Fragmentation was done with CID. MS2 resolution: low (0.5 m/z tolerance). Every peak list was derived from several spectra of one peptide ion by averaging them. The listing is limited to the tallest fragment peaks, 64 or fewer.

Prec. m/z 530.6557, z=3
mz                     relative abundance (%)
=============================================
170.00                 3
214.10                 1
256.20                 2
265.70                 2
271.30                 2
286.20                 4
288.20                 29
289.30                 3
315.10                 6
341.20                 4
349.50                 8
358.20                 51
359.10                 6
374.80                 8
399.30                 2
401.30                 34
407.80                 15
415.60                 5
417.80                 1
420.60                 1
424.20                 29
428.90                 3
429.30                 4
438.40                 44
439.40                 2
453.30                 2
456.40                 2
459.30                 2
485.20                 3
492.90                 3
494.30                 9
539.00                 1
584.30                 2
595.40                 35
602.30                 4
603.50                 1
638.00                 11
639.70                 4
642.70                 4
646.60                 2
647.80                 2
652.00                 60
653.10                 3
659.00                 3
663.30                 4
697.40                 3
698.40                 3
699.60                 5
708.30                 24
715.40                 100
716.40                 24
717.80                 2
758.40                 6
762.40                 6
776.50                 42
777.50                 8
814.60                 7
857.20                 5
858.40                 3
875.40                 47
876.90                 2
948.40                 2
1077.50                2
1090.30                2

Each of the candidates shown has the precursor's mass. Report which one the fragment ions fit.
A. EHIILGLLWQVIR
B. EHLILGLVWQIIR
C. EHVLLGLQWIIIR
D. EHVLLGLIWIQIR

B, which is EHLILGLVWQIIR. Matches (b and y ions) = 9 for A, 14 for B, 7 for C and 8 for D.

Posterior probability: 99%
Peak annotations: [(715.40, "y5"), (652.00, "b11^2"), (358.20, "y5^2"), (875.40, "b8"), (438.40, "b8^2"), (776.50, "b7"), (595.40, "b10^2"), (401.30, "y3"), (288.20, "y2"), (716.40, "y5 M+1"), (708.30, "b12^2"), (407.80, "y6^2"), (777.50, "b7 M+1"), (814.60, "y6"), (429.30, "b8-H2O^2"), (663.30, "b6"), (698.40, "y5-NH3"), (697.40, "y5-H2O"), (492.90, "y8^2")]